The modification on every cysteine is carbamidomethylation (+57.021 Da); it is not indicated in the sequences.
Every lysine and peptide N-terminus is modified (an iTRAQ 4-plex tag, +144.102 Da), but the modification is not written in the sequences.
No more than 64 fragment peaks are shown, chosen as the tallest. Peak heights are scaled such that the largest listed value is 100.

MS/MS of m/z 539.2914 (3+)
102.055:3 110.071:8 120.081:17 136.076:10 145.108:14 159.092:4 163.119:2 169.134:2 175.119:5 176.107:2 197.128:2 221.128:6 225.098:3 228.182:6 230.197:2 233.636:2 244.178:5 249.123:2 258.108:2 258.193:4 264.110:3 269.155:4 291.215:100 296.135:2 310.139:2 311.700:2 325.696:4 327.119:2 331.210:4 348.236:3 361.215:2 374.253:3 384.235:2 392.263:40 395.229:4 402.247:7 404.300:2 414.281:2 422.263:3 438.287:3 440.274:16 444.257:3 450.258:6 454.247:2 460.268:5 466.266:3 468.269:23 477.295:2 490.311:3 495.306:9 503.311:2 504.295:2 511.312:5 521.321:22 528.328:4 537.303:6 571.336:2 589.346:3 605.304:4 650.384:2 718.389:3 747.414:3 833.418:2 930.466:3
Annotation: 102.055 = immonium E | 120.081 = immonium F | 145.108 = intact tag | 175.119 = y1 | 230.197 = a1 | 258.193 = b1 | 414.281 = a3 | 571.336 = b4-H2O | 589.346 = b4 | 605.304 = y5 | 718.389 = y6 | 833.418 = y7 | 930.466 = y8
Best match: IPSFPPDLGFPER - probable, 90%
Modified residues: only the fixed ones; Intensity explained: 15%; Cleavages seen: 7 of 12; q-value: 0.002; Source protein: NADH dehydrogenase [ubiquinone] 1 beta subcomplex subunit 7 (Ndufb7, Q9CR61); Position in protein: 22-34; Species: Mus musculus; Neutral mass: 1614.852 Da; Order taken from the database: P2-F4, G9-E12

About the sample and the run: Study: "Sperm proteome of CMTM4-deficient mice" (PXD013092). Sample source (organism): Mus musculus. Pooled sperm proteins reduced with DTT, alkylated with iodoacetamide, trypsin digested overnight, iTRAQ labelled; analysed on a Q Exactive. Proteins were proteolysed with trypsin. The spectra were recorded on Q Exactive.